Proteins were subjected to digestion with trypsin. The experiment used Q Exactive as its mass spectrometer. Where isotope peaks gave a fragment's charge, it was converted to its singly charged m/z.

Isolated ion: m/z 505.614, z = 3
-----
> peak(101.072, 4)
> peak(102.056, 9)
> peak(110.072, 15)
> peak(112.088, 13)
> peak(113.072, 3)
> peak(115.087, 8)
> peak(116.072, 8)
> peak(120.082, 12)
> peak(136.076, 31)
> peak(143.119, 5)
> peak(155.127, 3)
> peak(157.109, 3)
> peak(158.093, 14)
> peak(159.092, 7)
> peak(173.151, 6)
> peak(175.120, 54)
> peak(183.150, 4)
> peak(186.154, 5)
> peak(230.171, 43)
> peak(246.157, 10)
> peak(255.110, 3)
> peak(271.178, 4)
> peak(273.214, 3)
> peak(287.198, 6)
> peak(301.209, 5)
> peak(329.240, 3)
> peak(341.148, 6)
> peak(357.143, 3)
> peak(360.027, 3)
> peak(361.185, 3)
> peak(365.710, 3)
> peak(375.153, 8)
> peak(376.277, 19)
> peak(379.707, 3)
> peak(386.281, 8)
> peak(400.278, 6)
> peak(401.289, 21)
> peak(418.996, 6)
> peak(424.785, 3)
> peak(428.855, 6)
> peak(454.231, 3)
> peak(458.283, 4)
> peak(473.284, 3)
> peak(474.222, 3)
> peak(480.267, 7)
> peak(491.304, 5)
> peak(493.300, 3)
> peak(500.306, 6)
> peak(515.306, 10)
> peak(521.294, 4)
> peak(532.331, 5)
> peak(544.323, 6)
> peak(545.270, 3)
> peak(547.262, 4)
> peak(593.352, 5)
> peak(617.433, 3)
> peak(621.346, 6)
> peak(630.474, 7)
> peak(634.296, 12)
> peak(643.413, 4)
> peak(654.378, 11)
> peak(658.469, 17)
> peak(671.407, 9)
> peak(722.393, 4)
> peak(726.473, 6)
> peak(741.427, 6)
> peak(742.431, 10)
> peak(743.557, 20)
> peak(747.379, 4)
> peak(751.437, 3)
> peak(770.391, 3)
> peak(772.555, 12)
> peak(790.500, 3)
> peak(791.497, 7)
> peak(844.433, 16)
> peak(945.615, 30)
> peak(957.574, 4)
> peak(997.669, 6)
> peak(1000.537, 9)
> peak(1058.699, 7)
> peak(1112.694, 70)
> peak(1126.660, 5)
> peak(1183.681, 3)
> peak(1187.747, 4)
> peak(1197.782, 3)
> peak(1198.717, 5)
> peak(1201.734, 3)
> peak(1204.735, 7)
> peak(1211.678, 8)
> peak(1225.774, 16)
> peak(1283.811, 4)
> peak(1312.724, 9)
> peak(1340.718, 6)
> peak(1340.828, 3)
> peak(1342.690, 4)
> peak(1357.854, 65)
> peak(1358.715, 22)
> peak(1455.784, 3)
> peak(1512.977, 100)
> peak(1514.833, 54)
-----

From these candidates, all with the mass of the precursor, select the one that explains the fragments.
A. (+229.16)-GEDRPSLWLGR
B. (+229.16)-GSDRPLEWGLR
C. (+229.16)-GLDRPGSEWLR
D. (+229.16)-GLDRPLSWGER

D; (+229.16)-GLDRPLSWGER. Totals of matched b and y ions: 2 for A, 2 for B, 8 for C and 12 for D.

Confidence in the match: 0.99
Fragment matches:
175.120,y1 +R
361.185,y3 +GE
547.262,y4 +W
634.296,y5 +S
747.379,y6 +L
844.433,y7 +P
1000.537,y8 +R
400.278,b2 +(+229.16)-GL
515.306,b3 +D
671.407,b4 +R
1211.678,b9
1340.718,b10 +E
157.109,y1-H2O
158.093,y1-NH3
654.378,b4-NH3
751.437,b5-NH3
643.413,a4
1183.681,a9
1312.724,a10
1514.833,precursor
102.056,imm E
112.088,imm R-NH3
159.092,imm W
230.171,tag ion